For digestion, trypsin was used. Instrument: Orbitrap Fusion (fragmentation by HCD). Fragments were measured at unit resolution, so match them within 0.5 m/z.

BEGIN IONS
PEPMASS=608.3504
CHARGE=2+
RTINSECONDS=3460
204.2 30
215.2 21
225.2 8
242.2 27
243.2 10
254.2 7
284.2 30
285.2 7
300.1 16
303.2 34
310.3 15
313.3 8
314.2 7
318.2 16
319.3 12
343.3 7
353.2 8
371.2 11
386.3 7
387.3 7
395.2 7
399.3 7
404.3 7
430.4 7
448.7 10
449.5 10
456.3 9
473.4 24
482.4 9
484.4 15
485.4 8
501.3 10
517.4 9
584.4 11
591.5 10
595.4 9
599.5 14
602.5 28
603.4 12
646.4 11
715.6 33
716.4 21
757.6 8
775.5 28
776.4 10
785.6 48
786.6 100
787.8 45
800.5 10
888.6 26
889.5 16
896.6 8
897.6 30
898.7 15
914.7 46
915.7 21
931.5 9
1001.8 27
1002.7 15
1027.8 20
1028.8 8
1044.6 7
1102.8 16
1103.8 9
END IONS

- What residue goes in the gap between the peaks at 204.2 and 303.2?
  Difference 99.0, in line with valine (V) (residue mass 99.1).

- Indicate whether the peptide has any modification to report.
  Nope.

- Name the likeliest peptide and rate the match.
  STLQALEGIVGK
Est. probability: 99%
Competing matches: none found

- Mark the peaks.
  [(204.2, "y2"), (284.2, "b3-H2O"), (303.2, "y3"), (399.3, "y4-NH3"), (430.4, "b4"), (473.4, "y5"), (484.4, "b5-NH3"), (501.3, "b5"), (599.5, "p-H2O++"), (602.5, "y6"), (603.4, "y6 isotope"), (715.6, "y7"), (786.6, "y8"), (787.8, "y8 isotope"), (800.5, "b8"), (896.6, "b9-NH3 or y9-H2O"), (897.6, "y9-NH3"), (898.7, "y9-NH3 isotope"), (914.7, "y9"), (915.7, "y9 isotope"), (1027.8, "y10"), (1028.8, "y10 isotope")]

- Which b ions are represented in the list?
  b4, b5 and b8.

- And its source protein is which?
  5-methyltetrahydropteroyltriglutamate--homocysteine methyltransferase 1 (MS1, O50008), residues 308 to 319; the same sequence is also encoded elsewhere (other genes: 1).

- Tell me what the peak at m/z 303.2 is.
  At m/z 303.2 the ion is y3, which denotes the last 3 residues (VGK), charge 1+.